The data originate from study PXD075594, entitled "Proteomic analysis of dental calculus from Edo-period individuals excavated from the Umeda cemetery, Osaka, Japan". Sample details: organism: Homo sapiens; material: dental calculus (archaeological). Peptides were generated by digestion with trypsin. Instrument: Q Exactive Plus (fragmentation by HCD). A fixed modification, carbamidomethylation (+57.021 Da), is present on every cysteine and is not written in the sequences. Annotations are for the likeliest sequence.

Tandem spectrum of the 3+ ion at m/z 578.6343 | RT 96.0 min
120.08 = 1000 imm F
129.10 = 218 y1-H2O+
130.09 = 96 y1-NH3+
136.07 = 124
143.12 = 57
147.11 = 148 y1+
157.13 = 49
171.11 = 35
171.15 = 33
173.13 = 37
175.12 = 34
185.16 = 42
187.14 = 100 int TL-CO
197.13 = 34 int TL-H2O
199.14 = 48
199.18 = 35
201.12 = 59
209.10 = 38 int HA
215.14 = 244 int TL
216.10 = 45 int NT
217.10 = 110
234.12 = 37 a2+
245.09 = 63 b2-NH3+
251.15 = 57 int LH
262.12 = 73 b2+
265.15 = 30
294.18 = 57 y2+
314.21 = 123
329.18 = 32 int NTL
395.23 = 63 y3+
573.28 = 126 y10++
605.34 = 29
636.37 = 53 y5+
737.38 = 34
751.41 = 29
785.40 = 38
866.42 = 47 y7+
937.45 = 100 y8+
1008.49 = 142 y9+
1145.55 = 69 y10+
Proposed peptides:
1. FNTLLHAADDLQTFK	0.70
2. FNTLLHAADDIQTFK	0.30
The I/L forms fit the peaks equally well.